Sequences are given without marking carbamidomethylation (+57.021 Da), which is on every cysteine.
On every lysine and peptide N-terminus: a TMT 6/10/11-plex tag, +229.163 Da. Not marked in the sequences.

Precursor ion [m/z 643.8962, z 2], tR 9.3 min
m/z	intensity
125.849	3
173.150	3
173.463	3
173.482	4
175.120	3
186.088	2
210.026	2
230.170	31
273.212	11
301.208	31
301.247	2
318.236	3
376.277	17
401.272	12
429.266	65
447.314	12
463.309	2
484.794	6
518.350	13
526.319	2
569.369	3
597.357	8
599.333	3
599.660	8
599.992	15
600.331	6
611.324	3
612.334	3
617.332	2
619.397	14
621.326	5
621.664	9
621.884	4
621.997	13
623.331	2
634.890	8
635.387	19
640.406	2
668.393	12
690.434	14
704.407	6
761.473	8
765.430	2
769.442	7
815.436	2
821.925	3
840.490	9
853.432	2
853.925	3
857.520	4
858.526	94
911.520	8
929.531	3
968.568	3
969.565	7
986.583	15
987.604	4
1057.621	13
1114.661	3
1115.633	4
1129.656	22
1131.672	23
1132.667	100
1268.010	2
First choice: AQPAATAAK 0.99
Modifications: only the fixed ones
Monoisotopic mass: 1285.7760 Da
Error: +1.4 ppm
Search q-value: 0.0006
Species: Chlamydomonas reinhardtii
Fragment annotation:
125.849	3	?
173.150	3	?
173.463	3	?
173.482	4	?
175.120	3	?
186.088	2	?
210.026	2	?
230.170	31	cleaved tag
273.212	11	a1
301.208	31	b1
301.247	2	?
318.236	3	?
376.277	17	y1
401.272	12	a2
429.266	65	b2
447.314	12	y2
463.309	2	?
484.794	6	y8-H2O^2+
518.350	13	y3
526.319	2	b3
569.369	3	?
597.357	8	b4
599.333	3	?
599.660	8	?
599.992	15	?
600.331	6	?
611.324	3	?
612.334	3	?
617.332	2	?
619.397	14	y4
621.326	5	?
621.664	9	?
621.884	4	?
621.997	13	?
623.331	2	?
634.890	8	p-H2O^2+
635.387	19	p-NH3^2+
640.406	2	?
668.393	12	b5
690.434	14	y5
704.407	6	?
761.473	8	y6
765.430	2	?
769.442	7	b6
815.436	2	?
821.925	3	?
840.490	9	?
853.432	2	?
853.925	3	?
857.520	4	?
858.526	94	y7
911.520	8	b8
929.531	3	?
968.568	3	y8-H2O
969.565	7	y8-NH3
986.583	15	y8
987.604	4	?
1057.621	13	?
1114.661	3	?
1115.633	4	?
1129.656	22	?
1131.672	23	?
1132.667	100	?
1268.010	2	?

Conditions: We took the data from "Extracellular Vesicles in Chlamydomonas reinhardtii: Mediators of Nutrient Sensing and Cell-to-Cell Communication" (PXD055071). The sample was prepared from Chlamydomonas reinhardtii. Sample conditions: material: extracellular vesicles from culture medium. Digestion enzyme: trypsin. MS2 spectra: HCD, acquired on Orbitrap Fusion.